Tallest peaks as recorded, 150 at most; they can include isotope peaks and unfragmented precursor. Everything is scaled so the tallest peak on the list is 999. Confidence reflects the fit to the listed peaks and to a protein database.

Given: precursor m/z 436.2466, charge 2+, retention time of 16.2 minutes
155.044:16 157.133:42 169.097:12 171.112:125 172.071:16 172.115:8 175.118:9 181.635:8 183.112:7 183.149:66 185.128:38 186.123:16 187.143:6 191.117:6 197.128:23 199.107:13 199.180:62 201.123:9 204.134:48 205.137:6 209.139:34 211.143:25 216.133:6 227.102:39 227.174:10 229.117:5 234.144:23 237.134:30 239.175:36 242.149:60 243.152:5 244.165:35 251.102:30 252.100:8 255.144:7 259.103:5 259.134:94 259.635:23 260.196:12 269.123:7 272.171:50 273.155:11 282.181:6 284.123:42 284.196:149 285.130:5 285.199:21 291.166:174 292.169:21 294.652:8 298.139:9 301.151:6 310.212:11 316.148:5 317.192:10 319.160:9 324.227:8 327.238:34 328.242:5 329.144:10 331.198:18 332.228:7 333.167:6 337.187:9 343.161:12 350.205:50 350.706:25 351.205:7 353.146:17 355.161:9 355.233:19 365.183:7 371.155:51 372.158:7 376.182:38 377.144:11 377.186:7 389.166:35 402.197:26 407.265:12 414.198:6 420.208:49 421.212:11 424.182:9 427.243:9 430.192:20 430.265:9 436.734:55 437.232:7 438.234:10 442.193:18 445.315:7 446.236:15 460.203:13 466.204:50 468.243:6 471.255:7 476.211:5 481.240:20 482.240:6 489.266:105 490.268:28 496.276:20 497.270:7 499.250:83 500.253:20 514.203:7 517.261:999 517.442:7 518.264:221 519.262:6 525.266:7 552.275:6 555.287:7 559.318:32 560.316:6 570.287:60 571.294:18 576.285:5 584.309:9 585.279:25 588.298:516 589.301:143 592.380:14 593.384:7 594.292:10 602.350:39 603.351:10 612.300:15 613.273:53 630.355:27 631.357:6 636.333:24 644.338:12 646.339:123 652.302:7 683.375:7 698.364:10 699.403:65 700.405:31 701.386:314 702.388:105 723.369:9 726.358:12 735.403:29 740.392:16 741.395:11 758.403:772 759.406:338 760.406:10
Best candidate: LGLAPEGSK - confident, 99%
Mods: none | Formula: C38H66N10O13 | Monoisotopic mass: 870.4811 Da | Source protein: Sterol 24-C-methyltransferase ERG6 (ERG6, P25087) | Position in protein: 327-335 | Organism: Saccharomyces cerevisiae | Precursor neutral mass: 870.479 Da | Residues whose order the peaks leave open: S8-K9
Fragment assignments:
157.133  int LA-CO
169.097  int AP
171.112  b2
172.115  b2 13C
185.128  int LA
199.107  int PE-CO
216.133  y2-H2O
227.102  int PE
234.144  y2
242.149  int GLA
243.152  int GLA 13C
259.134  y5++
259.635  y5++ 13C
273.155  y3-H2O
282.181  int LAP
284.123  int PEG
284.196  b3
285.130  int PEG 13C
285.199  b3 13C
291.166  y3
292.169  y3 13C
294.652  y6++
298.139  int APE
327.238  a4
328.242  a4 13C
355.161  int APEG
355.233  b4
371.155  int PEGS
372.158  int PEGS 13C
402.197  y4-H2O
420.208  y4
421.212  y4 13C
427.243  prec-H2O++
499.250  y5-H2O
500.253  y5-H2O 13C
517.261  y5
518.264  y5 13C
519.262  y5 13C2
570.287  y6-H2O
571.294  y6-H2O 13C
588.298  y6
589.301  y6 13C
683.375  y7-H2O
701.386  y7
702.388  y7 13C
740.392  y8-H2O
741.395  y8-H2O 13C
758.403  y8
759.406  y8 13C
760.406  y8 13C2
Likely also present: HVNDFLK (2+), giving b2 237.134, y2 260.196, y3 407.265, b4 466.204, b5 613.273, y5 636.333, b6 726.358, y6 735.403

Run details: Biological source: Saccharomyces cerevisiae. Protease: trypsin. The measurements used Orbitrap Eclipse as the mass spectrometer and HCD for fragmentation.